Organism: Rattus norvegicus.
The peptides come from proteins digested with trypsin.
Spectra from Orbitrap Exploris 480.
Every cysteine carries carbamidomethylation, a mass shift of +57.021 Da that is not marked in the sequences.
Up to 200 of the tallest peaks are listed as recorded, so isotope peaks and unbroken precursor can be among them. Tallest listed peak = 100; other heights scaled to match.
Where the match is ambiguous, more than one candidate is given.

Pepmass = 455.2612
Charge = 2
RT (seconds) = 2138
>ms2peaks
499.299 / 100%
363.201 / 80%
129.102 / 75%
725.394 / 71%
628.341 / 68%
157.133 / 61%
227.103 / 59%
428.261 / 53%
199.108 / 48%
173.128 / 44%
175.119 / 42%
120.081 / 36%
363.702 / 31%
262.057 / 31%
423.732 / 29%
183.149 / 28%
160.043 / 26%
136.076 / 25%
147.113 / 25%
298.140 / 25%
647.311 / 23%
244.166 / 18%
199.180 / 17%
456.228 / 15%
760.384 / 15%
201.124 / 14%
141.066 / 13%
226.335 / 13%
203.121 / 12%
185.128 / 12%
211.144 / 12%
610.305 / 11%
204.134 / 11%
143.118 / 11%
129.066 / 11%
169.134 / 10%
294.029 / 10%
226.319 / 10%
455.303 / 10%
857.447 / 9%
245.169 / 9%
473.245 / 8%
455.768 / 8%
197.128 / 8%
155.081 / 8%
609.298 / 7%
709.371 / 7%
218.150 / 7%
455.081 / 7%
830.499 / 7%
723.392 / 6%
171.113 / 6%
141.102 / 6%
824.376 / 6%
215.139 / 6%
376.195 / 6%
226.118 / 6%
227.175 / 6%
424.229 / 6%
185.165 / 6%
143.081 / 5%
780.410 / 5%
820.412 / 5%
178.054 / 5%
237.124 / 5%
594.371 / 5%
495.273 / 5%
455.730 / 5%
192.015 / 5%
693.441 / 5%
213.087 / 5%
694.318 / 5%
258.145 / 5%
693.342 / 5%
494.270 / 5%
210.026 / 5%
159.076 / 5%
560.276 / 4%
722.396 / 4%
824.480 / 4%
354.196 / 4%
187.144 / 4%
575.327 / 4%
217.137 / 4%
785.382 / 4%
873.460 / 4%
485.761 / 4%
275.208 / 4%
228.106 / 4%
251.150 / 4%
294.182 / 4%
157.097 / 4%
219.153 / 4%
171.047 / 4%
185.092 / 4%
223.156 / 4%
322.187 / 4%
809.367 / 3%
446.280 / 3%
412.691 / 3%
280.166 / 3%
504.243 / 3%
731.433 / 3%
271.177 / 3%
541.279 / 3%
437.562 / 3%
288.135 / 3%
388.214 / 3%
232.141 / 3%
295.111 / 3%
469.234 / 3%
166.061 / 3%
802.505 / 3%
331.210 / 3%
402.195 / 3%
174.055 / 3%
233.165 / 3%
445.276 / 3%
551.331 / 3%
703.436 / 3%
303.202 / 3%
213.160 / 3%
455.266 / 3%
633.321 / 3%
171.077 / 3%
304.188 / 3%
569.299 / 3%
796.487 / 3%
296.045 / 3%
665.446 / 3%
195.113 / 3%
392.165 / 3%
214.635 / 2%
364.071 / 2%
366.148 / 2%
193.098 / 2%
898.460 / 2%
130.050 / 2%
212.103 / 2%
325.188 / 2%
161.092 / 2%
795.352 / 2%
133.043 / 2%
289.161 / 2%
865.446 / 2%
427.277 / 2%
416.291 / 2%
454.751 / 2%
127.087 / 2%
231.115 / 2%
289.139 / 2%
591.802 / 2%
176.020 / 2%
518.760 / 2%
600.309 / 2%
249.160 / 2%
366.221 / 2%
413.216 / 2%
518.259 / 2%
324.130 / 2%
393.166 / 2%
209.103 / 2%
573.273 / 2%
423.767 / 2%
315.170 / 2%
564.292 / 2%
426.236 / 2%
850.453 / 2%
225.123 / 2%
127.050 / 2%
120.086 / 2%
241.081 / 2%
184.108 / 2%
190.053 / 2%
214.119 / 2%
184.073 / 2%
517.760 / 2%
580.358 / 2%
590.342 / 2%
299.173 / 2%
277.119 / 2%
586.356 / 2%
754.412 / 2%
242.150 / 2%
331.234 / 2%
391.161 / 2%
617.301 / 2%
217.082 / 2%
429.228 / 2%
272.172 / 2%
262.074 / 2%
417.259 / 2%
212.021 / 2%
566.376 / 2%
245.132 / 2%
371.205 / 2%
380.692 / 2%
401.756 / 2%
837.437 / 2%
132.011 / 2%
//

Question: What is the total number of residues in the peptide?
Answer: 9 residues.

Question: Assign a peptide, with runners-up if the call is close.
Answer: AIPEAPVGR, probability 99%

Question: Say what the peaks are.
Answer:
157.133	a2+
175.119	y1+
185.128	b2+
214.635	y4++
232.141	y2+
298.140	internal PEA
325.188	internal APVG
331.210	y3+
354.196	y7-H2O++
363.201	y7++
363.702	y7++ isotope
428.261	y4+
499.299	y5+
628.341	y6+
725.394	y7+

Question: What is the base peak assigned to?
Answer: m/z 499.299 corresponds to y5+, i.e. the last 5 residues (APVGR), charge 1+.